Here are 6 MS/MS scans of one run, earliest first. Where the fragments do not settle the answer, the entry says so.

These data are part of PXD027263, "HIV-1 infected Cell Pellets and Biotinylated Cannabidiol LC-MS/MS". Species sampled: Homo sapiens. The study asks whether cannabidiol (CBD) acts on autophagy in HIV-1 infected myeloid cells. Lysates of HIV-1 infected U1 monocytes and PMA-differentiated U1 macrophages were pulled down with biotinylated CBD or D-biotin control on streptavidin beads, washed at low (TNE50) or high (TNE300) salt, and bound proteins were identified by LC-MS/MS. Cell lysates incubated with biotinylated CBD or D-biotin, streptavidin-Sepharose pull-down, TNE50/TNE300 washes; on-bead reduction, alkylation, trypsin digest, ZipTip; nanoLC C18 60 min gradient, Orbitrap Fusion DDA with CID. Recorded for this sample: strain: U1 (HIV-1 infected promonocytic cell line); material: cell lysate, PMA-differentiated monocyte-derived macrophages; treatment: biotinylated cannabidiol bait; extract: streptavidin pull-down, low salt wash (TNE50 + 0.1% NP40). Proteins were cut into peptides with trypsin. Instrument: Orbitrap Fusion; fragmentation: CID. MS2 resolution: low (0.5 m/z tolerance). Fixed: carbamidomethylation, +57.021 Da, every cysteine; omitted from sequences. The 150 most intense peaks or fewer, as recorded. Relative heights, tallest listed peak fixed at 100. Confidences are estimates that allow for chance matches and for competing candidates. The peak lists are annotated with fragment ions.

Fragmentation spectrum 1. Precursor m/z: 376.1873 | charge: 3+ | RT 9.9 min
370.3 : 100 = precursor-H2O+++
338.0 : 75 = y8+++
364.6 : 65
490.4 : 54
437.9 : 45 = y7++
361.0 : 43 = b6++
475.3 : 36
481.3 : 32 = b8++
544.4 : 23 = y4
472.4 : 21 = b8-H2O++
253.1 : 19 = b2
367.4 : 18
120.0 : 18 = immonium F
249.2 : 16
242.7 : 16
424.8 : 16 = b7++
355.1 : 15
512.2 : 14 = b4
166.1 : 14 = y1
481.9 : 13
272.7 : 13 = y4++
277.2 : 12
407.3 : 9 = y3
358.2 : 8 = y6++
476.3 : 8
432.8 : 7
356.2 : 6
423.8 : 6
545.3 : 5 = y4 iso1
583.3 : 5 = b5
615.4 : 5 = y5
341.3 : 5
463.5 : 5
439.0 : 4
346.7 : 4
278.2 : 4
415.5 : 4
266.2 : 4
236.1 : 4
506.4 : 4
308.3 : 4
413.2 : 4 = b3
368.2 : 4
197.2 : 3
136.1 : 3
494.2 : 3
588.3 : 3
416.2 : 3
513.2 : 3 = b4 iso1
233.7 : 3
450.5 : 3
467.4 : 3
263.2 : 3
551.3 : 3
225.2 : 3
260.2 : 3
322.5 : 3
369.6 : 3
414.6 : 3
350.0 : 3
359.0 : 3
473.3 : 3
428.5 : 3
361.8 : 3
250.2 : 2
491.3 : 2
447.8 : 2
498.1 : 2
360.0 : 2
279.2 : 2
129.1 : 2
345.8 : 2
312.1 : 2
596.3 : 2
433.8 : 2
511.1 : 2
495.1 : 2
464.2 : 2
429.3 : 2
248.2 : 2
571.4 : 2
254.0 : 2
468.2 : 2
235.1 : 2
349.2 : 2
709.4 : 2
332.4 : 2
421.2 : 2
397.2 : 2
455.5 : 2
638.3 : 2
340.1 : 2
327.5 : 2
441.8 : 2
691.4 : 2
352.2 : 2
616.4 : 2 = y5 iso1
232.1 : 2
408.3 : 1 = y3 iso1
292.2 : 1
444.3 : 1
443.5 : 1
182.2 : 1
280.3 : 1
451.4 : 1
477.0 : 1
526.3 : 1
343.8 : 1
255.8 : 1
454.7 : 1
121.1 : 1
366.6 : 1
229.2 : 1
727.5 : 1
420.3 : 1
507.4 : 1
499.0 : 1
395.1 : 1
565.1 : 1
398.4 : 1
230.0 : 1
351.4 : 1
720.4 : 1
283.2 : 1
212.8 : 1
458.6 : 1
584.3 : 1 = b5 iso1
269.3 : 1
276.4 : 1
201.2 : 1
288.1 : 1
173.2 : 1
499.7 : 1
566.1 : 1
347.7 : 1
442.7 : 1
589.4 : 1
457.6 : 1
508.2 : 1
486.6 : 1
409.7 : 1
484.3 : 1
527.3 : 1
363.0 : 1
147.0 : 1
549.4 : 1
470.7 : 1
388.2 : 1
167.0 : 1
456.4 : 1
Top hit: DHCVAHKLF
Est. probability: 99%

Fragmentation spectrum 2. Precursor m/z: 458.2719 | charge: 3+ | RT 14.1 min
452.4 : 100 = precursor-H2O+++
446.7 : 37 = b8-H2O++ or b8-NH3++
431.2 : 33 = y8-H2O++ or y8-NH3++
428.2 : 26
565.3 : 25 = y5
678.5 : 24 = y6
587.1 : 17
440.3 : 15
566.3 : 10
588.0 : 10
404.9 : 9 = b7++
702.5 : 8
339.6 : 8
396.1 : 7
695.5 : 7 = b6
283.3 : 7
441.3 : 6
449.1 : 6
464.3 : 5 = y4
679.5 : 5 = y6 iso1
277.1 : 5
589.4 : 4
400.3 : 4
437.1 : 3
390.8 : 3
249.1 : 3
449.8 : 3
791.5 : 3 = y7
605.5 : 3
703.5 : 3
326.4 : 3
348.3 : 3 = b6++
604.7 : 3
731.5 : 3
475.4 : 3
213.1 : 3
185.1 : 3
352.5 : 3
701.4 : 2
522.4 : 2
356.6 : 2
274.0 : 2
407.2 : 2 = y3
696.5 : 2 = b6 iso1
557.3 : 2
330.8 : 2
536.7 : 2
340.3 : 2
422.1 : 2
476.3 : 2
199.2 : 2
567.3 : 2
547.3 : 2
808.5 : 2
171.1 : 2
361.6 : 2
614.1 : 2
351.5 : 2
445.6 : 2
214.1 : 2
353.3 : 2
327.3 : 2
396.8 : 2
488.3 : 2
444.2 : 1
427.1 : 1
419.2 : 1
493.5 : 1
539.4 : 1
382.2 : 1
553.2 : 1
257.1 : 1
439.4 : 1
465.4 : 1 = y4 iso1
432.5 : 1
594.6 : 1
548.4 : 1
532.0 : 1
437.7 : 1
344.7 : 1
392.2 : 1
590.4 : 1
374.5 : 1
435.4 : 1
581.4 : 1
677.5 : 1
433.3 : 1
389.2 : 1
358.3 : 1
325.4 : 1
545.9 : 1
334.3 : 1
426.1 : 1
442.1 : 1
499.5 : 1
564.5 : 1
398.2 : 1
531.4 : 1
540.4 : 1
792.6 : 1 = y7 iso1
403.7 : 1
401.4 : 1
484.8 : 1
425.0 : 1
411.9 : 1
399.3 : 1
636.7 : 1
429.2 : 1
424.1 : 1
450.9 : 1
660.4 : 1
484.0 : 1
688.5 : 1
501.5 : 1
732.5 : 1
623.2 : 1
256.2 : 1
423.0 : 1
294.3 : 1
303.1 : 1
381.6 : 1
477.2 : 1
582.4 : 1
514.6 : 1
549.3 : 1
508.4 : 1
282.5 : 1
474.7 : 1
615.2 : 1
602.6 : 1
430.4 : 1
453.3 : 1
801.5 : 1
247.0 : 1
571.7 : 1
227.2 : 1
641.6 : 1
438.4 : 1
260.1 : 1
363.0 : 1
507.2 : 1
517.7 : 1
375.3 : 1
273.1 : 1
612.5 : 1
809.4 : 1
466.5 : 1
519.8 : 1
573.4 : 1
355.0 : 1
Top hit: QLRPSLITGIM[Oxidation]K
Est. probability: 99%

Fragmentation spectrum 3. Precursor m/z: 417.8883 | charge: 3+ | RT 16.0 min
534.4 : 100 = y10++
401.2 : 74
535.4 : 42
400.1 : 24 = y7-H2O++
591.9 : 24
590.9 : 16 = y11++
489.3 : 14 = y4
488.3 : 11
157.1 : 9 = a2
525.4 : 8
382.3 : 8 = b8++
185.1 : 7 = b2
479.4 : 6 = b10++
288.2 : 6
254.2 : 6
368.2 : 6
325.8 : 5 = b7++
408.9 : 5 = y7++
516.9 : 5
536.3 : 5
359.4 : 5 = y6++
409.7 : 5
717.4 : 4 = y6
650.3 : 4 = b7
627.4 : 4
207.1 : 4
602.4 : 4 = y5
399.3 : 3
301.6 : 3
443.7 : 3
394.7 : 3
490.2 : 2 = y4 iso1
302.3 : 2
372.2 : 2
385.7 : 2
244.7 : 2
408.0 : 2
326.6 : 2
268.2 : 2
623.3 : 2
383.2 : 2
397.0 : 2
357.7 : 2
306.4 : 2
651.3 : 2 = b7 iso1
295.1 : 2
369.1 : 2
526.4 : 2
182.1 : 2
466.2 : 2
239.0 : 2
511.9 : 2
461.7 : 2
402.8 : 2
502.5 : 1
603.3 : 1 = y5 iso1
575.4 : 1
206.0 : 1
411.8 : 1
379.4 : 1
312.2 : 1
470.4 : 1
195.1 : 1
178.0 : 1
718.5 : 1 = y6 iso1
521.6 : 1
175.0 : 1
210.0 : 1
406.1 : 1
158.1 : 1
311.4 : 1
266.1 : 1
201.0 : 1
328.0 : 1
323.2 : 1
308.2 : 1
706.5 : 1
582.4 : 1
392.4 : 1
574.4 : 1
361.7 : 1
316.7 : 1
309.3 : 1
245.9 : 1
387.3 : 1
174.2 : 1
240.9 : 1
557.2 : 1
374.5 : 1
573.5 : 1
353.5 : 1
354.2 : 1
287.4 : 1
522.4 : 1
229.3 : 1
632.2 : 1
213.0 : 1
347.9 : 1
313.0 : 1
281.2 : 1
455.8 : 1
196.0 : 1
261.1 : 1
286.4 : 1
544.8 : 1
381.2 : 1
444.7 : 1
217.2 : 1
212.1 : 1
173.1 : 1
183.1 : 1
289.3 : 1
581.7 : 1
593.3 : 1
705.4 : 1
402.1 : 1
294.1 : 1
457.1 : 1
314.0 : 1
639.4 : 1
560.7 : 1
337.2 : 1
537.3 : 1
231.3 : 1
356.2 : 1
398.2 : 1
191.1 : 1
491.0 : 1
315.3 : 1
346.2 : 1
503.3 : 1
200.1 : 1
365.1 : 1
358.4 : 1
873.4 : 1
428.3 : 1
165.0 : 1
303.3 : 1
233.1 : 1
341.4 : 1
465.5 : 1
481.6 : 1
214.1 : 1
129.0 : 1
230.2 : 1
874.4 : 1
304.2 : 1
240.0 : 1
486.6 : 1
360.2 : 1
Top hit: ALGHGVDLGHIY
Est. probability: 99%

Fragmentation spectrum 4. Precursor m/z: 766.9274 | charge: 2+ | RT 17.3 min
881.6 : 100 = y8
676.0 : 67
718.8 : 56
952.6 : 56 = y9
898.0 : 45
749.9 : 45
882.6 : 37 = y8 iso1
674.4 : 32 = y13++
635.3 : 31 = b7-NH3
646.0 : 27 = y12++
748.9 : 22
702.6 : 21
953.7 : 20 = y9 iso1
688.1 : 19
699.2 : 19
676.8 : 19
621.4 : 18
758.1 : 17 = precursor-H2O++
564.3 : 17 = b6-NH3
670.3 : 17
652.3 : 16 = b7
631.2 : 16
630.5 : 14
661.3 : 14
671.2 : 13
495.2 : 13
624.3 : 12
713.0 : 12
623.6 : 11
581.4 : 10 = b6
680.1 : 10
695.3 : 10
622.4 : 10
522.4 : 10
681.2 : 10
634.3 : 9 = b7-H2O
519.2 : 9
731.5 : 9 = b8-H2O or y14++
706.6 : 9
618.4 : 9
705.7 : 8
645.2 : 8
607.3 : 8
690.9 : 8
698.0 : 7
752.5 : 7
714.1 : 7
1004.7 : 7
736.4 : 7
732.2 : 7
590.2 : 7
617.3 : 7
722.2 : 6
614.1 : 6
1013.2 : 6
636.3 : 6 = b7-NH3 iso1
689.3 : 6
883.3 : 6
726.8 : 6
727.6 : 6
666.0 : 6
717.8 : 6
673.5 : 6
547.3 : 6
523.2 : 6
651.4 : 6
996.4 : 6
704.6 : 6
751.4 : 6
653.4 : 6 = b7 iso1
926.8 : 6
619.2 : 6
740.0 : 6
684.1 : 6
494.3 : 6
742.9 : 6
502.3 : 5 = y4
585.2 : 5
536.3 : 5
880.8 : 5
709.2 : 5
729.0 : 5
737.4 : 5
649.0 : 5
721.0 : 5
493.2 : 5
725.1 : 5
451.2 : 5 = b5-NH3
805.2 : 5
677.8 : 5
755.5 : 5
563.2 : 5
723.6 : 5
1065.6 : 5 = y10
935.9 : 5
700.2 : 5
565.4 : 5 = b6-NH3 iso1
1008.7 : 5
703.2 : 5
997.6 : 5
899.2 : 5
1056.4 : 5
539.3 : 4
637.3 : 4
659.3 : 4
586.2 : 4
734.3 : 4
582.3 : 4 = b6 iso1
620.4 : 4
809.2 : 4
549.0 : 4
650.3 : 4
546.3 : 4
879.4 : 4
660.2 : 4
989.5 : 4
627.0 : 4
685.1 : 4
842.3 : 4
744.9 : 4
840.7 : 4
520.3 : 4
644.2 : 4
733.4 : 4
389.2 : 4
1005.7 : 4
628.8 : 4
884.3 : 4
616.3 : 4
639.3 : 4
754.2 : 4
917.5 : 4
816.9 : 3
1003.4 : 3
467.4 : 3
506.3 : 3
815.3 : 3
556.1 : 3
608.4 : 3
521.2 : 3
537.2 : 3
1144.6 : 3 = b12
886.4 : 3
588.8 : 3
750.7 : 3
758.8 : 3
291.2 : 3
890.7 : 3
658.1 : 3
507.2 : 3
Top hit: ANGPQIAPPNAILEK
Est. probability: 99%

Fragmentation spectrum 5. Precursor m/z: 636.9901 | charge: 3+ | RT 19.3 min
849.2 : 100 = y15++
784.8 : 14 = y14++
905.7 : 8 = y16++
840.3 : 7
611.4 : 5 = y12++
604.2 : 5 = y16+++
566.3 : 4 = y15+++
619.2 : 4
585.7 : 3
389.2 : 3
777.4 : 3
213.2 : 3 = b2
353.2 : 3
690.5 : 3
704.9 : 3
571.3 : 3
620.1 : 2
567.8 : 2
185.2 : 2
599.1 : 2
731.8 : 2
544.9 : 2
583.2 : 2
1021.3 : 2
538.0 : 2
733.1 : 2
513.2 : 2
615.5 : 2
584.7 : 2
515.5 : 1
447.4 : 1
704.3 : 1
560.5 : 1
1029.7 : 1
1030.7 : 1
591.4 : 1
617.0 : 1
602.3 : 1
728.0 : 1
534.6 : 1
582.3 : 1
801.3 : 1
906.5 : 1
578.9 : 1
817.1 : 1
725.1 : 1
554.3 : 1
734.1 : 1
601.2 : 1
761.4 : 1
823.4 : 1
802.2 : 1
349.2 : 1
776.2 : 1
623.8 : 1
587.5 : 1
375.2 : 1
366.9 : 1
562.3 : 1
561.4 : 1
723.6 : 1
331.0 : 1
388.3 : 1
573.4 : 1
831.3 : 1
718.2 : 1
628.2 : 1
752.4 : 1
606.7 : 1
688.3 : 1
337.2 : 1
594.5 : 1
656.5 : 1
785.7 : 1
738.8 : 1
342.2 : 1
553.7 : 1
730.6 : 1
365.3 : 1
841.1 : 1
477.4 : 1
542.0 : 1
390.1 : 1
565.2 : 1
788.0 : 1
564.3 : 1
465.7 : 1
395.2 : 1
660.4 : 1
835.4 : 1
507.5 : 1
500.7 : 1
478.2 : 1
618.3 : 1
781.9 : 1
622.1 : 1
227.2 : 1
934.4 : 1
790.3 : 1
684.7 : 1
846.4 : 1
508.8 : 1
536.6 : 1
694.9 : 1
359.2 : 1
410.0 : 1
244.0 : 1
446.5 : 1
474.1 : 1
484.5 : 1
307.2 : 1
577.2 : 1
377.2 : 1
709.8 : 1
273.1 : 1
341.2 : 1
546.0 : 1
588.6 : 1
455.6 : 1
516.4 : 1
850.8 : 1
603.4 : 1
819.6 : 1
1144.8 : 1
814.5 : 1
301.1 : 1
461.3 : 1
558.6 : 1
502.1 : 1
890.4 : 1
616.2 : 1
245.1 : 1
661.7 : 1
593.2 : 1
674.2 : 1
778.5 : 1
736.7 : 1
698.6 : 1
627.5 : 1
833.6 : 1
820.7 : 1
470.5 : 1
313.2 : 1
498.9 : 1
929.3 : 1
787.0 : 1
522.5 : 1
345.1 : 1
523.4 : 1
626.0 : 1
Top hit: VIECWFVEDASGKGLAK
Est. probability: 90%

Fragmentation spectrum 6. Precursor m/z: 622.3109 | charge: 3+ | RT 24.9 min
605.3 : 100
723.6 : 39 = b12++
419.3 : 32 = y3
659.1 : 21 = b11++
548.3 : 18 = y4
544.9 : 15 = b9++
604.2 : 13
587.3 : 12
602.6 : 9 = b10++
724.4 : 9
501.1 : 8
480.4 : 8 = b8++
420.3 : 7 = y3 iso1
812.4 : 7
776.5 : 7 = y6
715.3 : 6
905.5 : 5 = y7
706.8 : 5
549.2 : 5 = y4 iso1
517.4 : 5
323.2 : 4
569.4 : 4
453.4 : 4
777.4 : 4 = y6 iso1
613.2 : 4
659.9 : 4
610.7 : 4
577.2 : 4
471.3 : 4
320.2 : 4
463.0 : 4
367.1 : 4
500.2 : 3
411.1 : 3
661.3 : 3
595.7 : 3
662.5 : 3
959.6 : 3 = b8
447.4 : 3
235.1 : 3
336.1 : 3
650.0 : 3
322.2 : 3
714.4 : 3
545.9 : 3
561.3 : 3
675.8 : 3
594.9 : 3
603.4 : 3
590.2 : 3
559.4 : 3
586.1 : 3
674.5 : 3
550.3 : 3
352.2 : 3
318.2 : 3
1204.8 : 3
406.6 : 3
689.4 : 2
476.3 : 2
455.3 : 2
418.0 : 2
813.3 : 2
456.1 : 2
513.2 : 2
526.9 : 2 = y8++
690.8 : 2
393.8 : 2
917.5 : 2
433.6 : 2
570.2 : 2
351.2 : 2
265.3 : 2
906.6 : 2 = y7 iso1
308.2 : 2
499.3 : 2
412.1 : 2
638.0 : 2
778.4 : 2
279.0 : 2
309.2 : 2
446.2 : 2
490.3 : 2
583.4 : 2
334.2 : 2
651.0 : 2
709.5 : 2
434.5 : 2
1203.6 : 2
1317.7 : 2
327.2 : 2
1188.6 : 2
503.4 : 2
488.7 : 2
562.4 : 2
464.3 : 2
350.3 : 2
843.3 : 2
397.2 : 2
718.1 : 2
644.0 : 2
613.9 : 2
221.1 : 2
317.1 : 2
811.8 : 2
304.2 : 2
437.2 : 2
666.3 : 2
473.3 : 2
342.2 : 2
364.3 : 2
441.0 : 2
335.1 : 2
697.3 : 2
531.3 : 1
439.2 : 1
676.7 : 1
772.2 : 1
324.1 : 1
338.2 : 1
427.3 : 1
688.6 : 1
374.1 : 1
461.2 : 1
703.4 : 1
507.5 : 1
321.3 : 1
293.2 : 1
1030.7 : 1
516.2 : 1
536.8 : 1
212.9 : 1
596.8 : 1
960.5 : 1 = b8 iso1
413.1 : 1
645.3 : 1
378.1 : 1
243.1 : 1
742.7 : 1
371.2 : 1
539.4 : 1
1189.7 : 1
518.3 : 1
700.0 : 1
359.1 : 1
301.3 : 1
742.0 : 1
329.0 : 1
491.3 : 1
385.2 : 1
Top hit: KIPNPDFFEDLEPFR at M+1
Est. probability: 35%
Other possibilities: KIPN[Deamidated]PDFFEDLEPFR (20%); KIPNPDFFEDLEPFR[Deamidated] (10%)